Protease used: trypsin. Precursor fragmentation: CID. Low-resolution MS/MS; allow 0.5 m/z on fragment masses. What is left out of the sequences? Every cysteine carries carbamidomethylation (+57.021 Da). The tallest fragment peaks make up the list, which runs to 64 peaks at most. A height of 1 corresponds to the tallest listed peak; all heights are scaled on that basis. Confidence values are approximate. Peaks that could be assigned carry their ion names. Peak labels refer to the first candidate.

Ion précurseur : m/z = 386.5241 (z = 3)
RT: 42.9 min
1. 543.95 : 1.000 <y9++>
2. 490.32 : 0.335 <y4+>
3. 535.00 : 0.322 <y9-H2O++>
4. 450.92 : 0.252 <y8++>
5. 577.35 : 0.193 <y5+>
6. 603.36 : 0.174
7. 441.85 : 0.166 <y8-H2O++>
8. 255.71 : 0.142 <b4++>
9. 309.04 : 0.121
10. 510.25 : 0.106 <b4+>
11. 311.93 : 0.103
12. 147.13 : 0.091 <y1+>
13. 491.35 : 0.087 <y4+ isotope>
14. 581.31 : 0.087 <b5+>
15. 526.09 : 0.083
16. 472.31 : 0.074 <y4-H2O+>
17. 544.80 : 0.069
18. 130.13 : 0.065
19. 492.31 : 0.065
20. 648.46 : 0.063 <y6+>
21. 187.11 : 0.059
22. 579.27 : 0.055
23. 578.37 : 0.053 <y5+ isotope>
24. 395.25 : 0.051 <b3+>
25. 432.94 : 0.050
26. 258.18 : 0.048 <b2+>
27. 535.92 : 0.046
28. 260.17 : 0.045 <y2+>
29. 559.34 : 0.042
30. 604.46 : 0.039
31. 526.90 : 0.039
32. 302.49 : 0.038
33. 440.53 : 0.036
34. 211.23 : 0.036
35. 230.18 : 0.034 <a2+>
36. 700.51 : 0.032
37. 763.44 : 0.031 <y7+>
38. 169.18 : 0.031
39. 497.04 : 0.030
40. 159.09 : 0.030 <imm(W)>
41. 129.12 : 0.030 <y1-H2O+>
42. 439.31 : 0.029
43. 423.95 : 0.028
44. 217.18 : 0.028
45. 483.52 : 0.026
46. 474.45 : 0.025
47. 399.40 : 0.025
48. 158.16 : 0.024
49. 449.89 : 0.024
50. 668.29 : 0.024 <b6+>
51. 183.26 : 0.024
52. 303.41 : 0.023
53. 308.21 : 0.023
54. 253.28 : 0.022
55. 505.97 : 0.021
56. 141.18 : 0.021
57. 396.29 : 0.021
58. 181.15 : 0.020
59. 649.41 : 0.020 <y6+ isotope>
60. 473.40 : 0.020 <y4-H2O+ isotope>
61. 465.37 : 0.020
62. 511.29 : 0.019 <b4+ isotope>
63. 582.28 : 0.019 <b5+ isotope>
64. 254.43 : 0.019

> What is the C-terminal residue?
Lysine, K.

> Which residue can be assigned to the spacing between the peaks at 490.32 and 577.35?
Gap: 87.03 | Match: serine (S) | Residue mass: 87.03

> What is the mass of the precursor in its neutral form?
Taking the proton mass 1.00728 off the m/z and then multiplying by 3 gives 1156.550 Da.

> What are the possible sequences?
AWHDASETIK
ID confidence: 0.99

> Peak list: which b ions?
b2, b3, b4, b5 and b6.

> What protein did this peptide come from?
Alkyl hydroperoxide reductase C (B9G79_06685, A0A1Z3N751, Bdellovibrio bacteriovorus), residues 82 to 91.